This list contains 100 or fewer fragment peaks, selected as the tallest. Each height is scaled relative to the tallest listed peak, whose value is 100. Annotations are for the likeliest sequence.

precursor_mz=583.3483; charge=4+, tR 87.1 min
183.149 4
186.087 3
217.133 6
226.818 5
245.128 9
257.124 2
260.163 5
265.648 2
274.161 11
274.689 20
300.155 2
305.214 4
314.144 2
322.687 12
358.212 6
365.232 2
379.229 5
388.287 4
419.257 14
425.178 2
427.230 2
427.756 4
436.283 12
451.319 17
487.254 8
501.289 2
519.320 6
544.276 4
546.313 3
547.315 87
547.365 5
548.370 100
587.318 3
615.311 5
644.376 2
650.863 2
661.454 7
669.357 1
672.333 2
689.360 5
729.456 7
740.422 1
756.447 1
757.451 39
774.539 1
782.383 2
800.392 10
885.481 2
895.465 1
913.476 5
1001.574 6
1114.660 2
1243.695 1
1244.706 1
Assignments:
- 186.09: internal GQ
- 217.13: internal PF-28
- 245.13: internal PF
- 257.12: internal AGQ
- 274.69: y2^2+
- 300.16: internal LEG
- 305.21: tag ion
- 314.14: internal GAGQ
- 358.21: internal LPF
- 419.26: b1
- 451.32: y1
- 487.25: internal PFLE
- 519.32: a2
- 544.28: internal PFLEG
- 547.32: b2
- 548.37: y2
- 615.31: internal PFLEGA
- 661.45: y3
- 729.46: a4
- 740.42: b4-17
- 757.45: b4
- 774.54: y4
- 1001.57: b6
- 1114.66: b7
- 1243.70: b8
- 1244.71: b8 iso1
ID: [TMTpro]-NQPLPFLEGAGQIIPK[TMTpro], probability 0.99
Modifications: a TMTpro tag on the N-terminus and a TMTpro tag on K16
Chemical formula: C96[13C]14H178N22[15N]4O28
Calculated mass: 2329.3655 Da
Precursor mass error: -0.6 ppm
Organism: Bdellovibrio bacteriovorus
Residues the ladder does not order: P3-L4, P5-F6, G9-Q12

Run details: The origin of the sample is Bdellovibrio bacteriovorus HD100. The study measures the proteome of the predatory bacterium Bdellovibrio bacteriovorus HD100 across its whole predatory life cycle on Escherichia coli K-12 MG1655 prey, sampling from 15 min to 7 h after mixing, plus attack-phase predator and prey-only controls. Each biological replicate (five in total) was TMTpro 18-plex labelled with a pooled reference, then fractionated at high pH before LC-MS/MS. Recorded for this sample: strain: HD100 and K-12 MG1655; material: cell pellet; genotype: wild type; medium: Ca/HEPES buffer. Digestion protease: trypsin. Mass spectrometer used: Orbitrap Fusion Lumos.